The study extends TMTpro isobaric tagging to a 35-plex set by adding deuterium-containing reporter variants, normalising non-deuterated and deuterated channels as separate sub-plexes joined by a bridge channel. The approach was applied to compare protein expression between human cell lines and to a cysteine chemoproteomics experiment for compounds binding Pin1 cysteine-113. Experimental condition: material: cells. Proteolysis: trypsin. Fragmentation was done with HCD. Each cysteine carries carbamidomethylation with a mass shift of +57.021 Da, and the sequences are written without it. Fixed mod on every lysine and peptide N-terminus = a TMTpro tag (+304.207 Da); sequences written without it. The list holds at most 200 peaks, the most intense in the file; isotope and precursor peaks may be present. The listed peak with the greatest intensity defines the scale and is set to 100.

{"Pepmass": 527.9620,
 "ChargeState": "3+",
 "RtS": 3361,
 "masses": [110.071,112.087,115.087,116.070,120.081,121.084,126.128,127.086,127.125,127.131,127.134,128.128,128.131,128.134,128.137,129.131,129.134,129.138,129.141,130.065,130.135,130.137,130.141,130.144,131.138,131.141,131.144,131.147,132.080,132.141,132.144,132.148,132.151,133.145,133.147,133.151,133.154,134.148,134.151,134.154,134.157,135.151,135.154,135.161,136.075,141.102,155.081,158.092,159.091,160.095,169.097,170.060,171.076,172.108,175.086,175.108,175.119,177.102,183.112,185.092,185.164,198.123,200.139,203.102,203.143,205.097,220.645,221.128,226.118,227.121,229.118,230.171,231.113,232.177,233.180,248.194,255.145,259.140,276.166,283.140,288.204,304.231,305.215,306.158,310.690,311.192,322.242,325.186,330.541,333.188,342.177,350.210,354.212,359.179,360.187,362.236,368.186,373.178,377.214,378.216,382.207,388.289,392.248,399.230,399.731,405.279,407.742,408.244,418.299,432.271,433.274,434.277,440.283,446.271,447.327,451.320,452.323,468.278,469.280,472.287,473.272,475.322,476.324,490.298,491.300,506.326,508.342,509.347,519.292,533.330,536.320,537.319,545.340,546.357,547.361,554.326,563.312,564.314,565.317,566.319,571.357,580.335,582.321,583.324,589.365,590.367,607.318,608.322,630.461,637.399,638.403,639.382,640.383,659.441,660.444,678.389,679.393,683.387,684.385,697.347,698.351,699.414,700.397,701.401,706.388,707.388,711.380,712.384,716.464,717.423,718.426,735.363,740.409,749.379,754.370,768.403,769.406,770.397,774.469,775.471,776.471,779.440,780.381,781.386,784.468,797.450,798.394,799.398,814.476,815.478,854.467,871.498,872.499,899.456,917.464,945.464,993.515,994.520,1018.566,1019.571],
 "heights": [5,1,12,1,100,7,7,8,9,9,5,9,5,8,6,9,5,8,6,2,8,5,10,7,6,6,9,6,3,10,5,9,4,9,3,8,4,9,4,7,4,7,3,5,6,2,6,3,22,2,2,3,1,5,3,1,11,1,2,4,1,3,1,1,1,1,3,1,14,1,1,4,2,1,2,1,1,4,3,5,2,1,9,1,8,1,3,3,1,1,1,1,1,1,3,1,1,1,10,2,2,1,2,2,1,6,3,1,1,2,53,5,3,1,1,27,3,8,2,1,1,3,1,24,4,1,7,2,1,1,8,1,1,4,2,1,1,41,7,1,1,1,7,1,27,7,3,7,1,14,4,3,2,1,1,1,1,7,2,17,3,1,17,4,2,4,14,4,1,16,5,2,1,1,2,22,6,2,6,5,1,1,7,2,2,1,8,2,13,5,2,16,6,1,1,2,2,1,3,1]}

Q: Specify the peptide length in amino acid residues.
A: The peptide has 11 residues.

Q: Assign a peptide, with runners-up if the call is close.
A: {"QMFGPQVLTTR": 0.99}

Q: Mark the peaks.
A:
Imm-F 120.081
b1 433.274
b2 564.314
y5 589.365
y4 490.298
b4 768.403
y6-NH3 700.397
y6 717.423
y8 871.498
b3 711.380
internal PQ 226.118
y7 814.476
y1 175.119
tag reporter 130.141
y3 377.214
tag reporter 132.141
tag reporter 134.148
tag reporter 128.128
tag reporter 132.148
tag reporter 131.144
tag reporter 129.131
tag reporter 133.145
tag reporter 127.125
tag reporter 127.131
whole tag 305.215
tag reporter 128.134
tag reporter 130.135
tag reporter 133.151
tag reporter 129.138
a2 536.320
internal GP-CO 127.086
tag reporter 126.128
y5 isotope 590.367
tag reporter 130.144
Imm-F isotope 121.084
a3 683.387
tag reporter 135.151
b2 isotope 565.317
tag reporter 134.154
y8 isotope 872.499
internal GP 155.081
tag reporter 131.147
tag reporter 129.141
tag reporter 131.138
a1 405.279
tag reporter 131.141
tag reporter 128.137
b4 isotope 769.406
tag reporter 128.131
tag reporter 130.137
b1 isotope 434.277
tag reporter 132.144
tag reporter 127.134
y7 isotope 815.478
tag reporter 129.134
tag reporter 135.161
internal GPQ 283.140
y6 isotope 718.426
y6-NH3 isotope 701.401
b3 isotope 712.384
tag reporter 134.157
y4 isotope 491.300
tag reporter 132.151
y2-NH3 259.140
tag reporter 134.151
internal TT-H2O 185.092
tag reporter 133.154
tag reporter 133.147
internal PQV 325.186
y1-NH3 158.092
y2 276.166
internal PQ-CO 198.123
y3-NH3 360.187
tag reporter 135.154
y9 1018.566
y7(2+) 407.742
y7-NH3(2+) 399.230
y8-NH3 854.467
a3 isotope 684.385
b6 993.515
internal GPQV 382.207
y3 isotope 378.216
y9 isotope 1019.571
internal TT 203.102
y7-NH3(2+) isotope 399.731
a2 isotope 537.319
y4-NH3 473.272
y7(2+) isotope 408.244
y6-H2O(2+) 350.210
y7-NH3 797.450
y6-H2O 699.414
Imm-R-NH3 112.087
internal TT-CO 175.108
b2 2nd isotope 566.319
internal FG-CO 177.102
internal PQ isotope 227.121
a4 740.409
y4-H2O 472.287
y5-H2O 571.357
b6 isotope 994.520
internal FG 205.097
Probable co-eluting peptide: GIALDPAMGK [z=3] - y1 451.320, b2 475.322, y2 508.342, b3 546.357, y3 639.382, b4 659.441, b5 774.469